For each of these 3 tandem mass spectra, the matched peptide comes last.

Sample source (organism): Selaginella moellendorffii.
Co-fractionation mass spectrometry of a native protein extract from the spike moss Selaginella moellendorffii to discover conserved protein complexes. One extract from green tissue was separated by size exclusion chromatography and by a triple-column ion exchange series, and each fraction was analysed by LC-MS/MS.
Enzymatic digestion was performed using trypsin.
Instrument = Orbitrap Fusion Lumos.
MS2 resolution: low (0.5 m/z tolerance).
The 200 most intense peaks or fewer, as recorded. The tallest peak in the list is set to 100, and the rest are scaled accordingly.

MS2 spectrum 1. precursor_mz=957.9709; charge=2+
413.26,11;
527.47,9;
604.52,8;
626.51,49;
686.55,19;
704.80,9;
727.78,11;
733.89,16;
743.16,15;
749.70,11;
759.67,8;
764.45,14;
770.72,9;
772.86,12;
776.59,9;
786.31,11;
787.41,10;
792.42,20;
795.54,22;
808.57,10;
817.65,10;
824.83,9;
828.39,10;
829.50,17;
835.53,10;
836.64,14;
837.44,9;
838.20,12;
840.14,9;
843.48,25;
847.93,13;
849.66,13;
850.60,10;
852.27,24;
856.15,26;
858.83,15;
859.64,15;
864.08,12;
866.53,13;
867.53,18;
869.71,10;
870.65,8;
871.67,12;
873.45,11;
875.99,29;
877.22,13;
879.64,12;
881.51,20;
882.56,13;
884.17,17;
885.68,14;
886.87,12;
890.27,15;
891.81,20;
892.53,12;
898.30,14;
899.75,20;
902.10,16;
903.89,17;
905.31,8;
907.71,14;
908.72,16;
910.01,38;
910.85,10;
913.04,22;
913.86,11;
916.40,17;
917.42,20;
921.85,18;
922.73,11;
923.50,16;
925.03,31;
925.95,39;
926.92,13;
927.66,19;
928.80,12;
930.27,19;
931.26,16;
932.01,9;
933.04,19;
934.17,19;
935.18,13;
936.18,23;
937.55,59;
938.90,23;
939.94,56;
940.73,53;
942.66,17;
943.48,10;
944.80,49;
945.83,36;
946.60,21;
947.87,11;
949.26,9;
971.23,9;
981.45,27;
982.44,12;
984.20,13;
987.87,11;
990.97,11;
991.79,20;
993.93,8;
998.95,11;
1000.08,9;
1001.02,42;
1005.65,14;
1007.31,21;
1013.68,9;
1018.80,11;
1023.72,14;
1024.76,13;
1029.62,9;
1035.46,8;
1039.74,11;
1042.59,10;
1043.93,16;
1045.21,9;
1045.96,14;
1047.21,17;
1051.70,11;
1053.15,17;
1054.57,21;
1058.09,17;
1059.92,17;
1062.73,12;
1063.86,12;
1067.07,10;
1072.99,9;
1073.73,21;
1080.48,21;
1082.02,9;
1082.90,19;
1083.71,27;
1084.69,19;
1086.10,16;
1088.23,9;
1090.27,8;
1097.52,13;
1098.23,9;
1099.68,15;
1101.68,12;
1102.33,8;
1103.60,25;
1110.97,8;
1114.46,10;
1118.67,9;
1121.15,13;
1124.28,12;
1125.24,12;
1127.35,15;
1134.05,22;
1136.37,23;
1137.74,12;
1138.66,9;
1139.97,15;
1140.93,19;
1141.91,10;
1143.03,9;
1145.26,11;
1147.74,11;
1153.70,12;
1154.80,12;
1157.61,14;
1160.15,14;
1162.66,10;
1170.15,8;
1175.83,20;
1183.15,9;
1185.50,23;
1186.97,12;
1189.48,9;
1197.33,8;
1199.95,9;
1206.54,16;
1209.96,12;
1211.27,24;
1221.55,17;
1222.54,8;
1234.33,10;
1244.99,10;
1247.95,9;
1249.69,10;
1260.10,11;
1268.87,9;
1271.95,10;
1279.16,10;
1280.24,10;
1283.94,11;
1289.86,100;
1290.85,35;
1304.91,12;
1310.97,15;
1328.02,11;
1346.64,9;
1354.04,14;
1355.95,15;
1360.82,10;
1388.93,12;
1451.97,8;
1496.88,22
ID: (ac)-GELANVPVEDLMGELMR
Est. probability: 0.90
PTMs: acetylation on the N-terminus
Calculated monoisotopic mass: 1913.9227 Da
Order not shown by the fragments: G1-A4, N5-V6, P7-R17
Ion assignments:
413.26  b4
626.51  b6
1289.86  y11
1290.85  y11+i

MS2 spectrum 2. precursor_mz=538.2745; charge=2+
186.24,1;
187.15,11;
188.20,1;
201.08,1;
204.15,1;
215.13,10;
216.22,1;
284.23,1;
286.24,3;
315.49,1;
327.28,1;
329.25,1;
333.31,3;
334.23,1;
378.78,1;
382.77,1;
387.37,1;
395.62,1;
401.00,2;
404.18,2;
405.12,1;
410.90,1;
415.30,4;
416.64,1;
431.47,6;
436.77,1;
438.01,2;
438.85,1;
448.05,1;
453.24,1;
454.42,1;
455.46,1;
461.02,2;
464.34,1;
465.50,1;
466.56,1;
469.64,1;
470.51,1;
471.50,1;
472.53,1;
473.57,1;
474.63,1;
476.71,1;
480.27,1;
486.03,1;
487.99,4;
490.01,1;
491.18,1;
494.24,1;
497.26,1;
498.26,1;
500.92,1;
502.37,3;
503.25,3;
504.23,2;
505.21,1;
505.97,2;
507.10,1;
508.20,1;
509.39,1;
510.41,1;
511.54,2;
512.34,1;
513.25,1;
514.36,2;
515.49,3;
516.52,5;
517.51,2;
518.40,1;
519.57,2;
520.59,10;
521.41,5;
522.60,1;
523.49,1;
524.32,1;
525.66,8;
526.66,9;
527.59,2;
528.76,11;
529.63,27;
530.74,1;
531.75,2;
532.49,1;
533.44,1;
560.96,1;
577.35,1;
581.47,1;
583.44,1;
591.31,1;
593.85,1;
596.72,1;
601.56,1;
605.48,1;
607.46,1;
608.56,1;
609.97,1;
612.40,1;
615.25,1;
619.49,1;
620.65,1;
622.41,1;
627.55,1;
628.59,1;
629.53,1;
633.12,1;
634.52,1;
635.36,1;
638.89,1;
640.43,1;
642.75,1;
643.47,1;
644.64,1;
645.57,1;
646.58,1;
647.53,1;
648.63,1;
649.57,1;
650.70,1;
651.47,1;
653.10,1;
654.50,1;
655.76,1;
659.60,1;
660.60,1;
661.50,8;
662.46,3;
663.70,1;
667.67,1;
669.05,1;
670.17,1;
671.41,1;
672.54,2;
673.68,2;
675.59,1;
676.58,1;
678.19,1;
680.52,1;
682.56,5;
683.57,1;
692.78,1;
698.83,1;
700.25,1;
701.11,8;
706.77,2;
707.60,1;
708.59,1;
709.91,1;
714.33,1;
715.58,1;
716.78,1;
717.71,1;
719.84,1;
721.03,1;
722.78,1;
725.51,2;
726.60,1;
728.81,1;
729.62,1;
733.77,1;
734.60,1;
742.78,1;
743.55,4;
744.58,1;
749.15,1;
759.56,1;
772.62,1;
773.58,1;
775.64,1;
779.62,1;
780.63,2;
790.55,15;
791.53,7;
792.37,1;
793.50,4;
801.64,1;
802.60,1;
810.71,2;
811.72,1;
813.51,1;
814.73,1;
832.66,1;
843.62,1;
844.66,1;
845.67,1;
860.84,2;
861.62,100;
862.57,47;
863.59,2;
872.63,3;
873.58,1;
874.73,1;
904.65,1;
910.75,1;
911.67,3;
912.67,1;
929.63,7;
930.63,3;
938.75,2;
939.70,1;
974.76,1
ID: TLAEQEAWK
Est. probability: 0.99
PTMs: none
Calculated monoisotopic mass: 1074.5346 Da
Order not shown by the fragments: Q5-A7
Ion assignments:
215.13  b2
286.24  b3
333.31  y2
415.30  b4
431.47  y7(2+)
487.99  y8(2+)
529.63  parent-H2O(2+)
661.50  y5
662.46  y5+i
725.51  b7-H2O
726.60  b7-H2O+i
743.55  b7
744.58  b7+i
790.55  y6
791.53  y6+i
861.62  y7
862.57  y7+i
911.67  b8-H2O
912.67  b8-H2O+i
929.63  b8
930.63  b8+i

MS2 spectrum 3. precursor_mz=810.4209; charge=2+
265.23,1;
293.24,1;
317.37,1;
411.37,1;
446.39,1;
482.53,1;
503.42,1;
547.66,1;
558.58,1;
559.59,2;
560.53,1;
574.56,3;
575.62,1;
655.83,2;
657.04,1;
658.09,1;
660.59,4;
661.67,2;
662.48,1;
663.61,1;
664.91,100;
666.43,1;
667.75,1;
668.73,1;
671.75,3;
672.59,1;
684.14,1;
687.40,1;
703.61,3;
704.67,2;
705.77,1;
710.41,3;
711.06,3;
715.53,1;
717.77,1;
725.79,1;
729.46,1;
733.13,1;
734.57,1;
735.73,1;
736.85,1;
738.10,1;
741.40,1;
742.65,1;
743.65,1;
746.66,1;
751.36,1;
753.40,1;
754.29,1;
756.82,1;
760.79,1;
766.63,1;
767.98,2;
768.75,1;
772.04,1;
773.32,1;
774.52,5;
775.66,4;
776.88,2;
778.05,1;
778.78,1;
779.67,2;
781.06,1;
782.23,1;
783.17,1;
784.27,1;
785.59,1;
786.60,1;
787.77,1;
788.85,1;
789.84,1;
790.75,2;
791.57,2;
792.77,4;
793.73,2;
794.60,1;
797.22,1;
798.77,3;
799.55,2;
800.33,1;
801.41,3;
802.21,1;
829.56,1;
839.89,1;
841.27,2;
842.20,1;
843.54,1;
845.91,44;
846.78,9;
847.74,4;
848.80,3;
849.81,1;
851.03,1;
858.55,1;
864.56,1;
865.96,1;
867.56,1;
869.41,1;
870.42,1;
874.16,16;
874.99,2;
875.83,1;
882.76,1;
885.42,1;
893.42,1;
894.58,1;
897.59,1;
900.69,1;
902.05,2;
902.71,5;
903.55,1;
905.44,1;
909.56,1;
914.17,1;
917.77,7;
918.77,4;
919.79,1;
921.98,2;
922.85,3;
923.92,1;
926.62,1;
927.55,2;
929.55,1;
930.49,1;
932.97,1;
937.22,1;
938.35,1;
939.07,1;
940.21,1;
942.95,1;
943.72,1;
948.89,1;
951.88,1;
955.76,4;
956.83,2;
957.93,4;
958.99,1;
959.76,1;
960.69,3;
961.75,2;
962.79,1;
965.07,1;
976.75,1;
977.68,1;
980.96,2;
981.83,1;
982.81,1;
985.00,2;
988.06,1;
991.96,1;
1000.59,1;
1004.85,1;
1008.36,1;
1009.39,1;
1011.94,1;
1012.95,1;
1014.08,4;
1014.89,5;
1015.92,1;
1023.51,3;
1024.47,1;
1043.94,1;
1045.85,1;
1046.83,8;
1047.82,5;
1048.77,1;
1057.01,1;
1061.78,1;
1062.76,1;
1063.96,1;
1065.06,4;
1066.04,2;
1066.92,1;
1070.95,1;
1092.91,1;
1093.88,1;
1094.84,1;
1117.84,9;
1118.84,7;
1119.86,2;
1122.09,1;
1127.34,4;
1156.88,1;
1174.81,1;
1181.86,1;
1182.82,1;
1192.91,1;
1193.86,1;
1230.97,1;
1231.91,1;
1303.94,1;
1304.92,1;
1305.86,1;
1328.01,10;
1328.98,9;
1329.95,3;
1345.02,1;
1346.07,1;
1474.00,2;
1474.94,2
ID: YEPIAEAWTIEGLK
Est. probability: 0.90
PTMs: none
Calculated monoisotopic mass: 1618.8243 Da
Order not shown by the fragments: Y1-E2, P3-I4, T9-K14
Ion assignments:
574.56  b5
575.62  b5+i
660.59  y6
661.67  y6+i
703.61  b6
774.52  b7
917.77  y8
918.77  y8+i
960.69  b8
961.75  b8+i
1046.83  y9
1047.82  y9+i
1117.84  y10
1118.84  y10+i
1328.01  y12
1328.98  y12+i